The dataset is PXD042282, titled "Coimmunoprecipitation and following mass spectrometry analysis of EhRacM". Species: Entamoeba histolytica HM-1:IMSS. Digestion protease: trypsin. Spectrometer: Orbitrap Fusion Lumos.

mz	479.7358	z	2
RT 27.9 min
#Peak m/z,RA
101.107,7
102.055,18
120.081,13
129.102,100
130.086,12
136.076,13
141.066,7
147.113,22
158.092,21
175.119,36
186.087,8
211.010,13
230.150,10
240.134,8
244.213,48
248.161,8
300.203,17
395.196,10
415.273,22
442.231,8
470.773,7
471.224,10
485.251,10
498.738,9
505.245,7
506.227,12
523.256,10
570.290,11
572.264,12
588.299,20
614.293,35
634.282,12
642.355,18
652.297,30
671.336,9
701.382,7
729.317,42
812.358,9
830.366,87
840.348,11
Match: KTDEFYR
Match confidence: 99%
Formula: C43H63N11O14 | Mass error: +1.5 ppm | Share of listed intensity explained: 40% | Bond coverage: 5 of 6 | Protein: Eukaryotic translation initiation factor eIF-5 (EHI_129770, C4M5Q8) | Location: 14-20 | Protein's organism: Entamoeba histolytica
Peak labels: {"175.12": "y1", "485.25": "y3", "614.29": "y4", "729.32": "y5", "830.37": "y6", "230.15": "b2", "158.09": "y1-NH3", "812.36": "y6-H2O", "101.11": "a1", "471.22": "p-NH3++", "102.06": "immonium E", "120.08": "immonium F", "136.08": "immonium Y"}
Looks chimeric with: NAEKEVIEQM(ox)TK [z=3] - y1 147.11, b2 186.09, y2 248.16, y3 395.20, y4 523.26, b5 572.26, y5 652.30, b6 671.34